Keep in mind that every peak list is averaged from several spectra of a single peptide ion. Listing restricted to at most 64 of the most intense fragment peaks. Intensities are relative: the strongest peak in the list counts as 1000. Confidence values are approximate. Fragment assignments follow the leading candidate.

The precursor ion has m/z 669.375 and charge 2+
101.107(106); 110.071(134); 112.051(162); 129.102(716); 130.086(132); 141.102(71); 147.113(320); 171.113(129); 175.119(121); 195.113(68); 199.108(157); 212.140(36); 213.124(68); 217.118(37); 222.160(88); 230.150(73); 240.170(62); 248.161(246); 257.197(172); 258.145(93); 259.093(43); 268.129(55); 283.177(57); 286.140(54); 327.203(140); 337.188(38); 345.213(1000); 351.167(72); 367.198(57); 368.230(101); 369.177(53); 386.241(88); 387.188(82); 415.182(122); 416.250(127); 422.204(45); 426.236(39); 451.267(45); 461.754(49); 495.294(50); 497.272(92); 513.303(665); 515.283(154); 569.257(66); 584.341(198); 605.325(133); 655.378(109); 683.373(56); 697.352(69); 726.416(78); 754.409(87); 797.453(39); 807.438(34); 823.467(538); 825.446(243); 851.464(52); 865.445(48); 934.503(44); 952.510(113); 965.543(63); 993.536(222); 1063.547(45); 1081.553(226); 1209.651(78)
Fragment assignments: a1 = 101.11 | y1-H2O = 129.10 | y1-NH3 = 130.09 | y1 = 147.11 | internal PT-CO = 171.11 | internal PT = 199.11 | y2-H2O = 230.15 | b2-NH3 = 240.17 | y2 = 248.16 | b2 = 257.20 | internal KE = 258.15 | internal EE = 259.09 | y3-H2O = 327.20 | internal APAP = 337.19 | y3 = 345.21 | internal PAPT = 367.20 | b3-H2O = 368.23 | internal EPAA = 369.18 | b3 = 386.24 | internal KEE = 387.19 | y4 = 416.25 | b9++ = 461.75 | y5-H2O = 495.29 | b10++ = 497.27 | y5 = 513.30 | b4 = 515.28 | y6 = 584.34 | y12++ = 605.33 | y7 = 655.38 | b6 = 683.37 | y8 = 726.42 | b7 = 754.41 | a8 = 797.45 | b8-H2O = 807.44 | y9 = 823.47 | b8 = 825.45 | y10-H2O = 934.50 | y10 = 952.51 | a10 = 965.54 | b10 = 993.54 | y11-H2O = 1063.55 | y11 = 1081.55 | y12 = 1209.65
Candidate: KKEEPAAAPAPTK
Assignment confidence: 99%
Other possibilities: none in contention
PTMs: none
Elemental formula: C59H100N16O19
Bonds covered: 12 of 12
Protein: Large-conductance mechanosensitive channel (mscL, P0A742)

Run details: The sample is from Escherichia coli. Fragmentation type: HCD.